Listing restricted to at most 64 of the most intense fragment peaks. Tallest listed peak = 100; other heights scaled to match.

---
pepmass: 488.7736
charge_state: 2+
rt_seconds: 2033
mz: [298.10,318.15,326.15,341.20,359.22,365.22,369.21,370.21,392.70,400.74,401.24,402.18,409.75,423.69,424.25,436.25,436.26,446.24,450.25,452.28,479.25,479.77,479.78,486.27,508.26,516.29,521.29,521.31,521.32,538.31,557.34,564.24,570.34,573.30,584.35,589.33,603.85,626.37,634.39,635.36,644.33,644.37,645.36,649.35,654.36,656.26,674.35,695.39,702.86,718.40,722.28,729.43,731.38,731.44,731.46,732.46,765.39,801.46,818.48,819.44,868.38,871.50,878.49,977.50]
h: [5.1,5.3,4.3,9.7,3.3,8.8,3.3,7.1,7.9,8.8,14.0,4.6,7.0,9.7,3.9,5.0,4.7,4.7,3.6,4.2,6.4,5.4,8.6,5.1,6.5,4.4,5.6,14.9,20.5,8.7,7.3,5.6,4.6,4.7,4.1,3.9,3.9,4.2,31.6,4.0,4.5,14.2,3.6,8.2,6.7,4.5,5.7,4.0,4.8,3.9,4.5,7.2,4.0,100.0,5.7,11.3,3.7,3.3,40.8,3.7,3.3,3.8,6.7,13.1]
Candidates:
1) SASPIAFGVK (90%)
Formula: C45H73N11O13 | Calculated monoisotopic mass: 975.5389 Da | Share of listed intensity explained: 42% | Measured neutral mass: 975.533 Da | Order taken from the database: S1-A2, A6-F7, V9-K10
Peaks accounted for: y5+ at 521.31, y6+ at 634.39, y7+ at 731.44, y8+ at 818.48, y8++ at 409.75, b7+ at 674.35, b8+ at 731.38, y8-NH3+ at 801.46, y8-H2O++ at 400.74, y9-H2O+ at 871.50, y9-H2O++ at 436.25, precursor-H2O++ at 479.77, int PIAFG at 486.27

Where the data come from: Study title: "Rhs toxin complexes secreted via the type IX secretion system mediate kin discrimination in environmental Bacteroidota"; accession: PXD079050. The sample is from Chryseobacterium nematophagum. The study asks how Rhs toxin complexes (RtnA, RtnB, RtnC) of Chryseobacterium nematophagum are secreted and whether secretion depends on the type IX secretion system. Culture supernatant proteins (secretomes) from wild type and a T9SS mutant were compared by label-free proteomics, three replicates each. Conditions of this sample: material: culture supernatant (secreted proteins); time: overnight culture; extract: TCA precipitation. Digestion enzyme: trypsin. Mass spectrometer: timsTOF HT.